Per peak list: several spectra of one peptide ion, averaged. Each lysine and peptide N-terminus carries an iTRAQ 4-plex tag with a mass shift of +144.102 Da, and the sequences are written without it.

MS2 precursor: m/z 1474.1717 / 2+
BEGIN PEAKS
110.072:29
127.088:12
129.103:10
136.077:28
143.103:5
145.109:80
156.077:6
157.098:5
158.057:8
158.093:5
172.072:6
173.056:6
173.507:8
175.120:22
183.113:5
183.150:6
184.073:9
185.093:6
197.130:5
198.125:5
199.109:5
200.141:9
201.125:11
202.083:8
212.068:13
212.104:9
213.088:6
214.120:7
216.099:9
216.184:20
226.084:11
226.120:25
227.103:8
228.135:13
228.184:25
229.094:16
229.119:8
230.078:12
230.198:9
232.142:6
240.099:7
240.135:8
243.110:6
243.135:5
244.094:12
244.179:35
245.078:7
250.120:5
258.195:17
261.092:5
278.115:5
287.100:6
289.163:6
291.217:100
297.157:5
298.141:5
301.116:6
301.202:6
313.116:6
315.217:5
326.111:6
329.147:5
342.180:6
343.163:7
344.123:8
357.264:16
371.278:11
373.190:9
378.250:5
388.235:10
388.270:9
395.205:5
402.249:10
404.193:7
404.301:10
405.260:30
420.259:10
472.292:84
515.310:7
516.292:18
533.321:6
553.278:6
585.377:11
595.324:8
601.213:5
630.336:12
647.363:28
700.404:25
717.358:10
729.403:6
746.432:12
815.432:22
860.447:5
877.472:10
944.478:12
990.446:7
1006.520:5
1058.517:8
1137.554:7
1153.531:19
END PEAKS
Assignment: VIDLDDENYM(+15.99)NDNVMEMVNQNK
Estimated confidence: favoured
Next best: VIDLDDENYMNDNVM(+15.99)EMVNQNK (outside chance)
These differ only in where the modification sits.
Ions assigned (first sequence): y1 (291.217), b3 (472.292), tag ion (145.109), b1 (244.179), y2 (405.260), y4 (647.363), imm(Y) (136.077), b5 (700.404), b6 (815.432), a1 (216.184), y3-NH3 (516.292), b2 (357.264), internal ND (230.078), internal EN (244.094), y5 (746.432), b7 (944.478), y4-NH3 (630.336), b4 (585.377), internal ID-CO (201.125), internal EN-H2O (226.084), y2-NH3 (388.235), y6 (877.472), internal EN-CO (216.099), internal ND-CO (202.083), b8 (1058.517), internal NDN (344.123), internal ID (229.119), y3-H2O (515.310), y8 (1137.554), internal DE (245.078), internal NV (214.120), internal NQ (243.110), y3 (533.321), y5-NH3 (729.403), internal VNQ (342.180), internal NY (278.115), internal DNV (329.147), internal NY-CO (250.120), y6-NH3 (860.447), y7 (1006.520), internal ME (261.092)

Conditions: Species sampled: Plasmodium falciparum. The method of fragmentation was HCD.